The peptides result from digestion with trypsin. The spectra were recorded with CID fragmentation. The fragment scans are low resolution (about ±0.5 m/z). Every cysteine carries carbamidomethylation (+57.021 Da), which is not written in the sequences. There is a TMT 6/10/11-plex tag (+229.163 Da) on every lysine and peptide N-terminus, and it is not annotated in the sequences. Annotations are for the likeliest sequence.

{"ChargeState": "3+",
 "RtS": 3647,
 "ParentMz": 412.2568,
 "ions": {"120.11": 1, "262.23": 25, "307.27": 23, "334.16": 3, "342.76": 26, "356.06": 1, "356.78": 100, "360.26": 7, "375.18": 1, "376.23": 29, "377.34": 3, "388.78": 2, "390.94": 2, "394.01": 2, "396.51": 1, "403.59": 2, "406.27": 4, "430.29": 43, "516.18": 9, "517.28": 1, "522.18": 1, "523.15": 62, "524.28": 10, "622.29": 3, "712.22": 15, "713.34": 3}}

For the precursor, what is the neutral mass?
1233.749 Da, the result of (m/z minus 1.00728) times 3.

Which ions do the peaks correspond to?
376.23: y1
523.15: y2
262.23: y2++
622.29: y3
516.18: b4
307.27: b5++
712.22: b6
356.78: b6++
430.29: b7++
406.27: precursor-H2O+++
377.34: y1 iso1
517.28: b4 iso1
524.28: y2 iso1
713.34: b6 iso1

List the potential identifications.
ASAGPVFK (confident)

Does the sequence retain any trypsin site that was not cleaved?
None were missed.

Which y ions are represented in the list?
y1, y2 and y3.

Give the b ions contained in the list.
b4, b5, b6 and b7.

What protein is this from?
Cold shock domain-containing protein C2 (Csdc2, Q91YQ3), residues 64 to 71.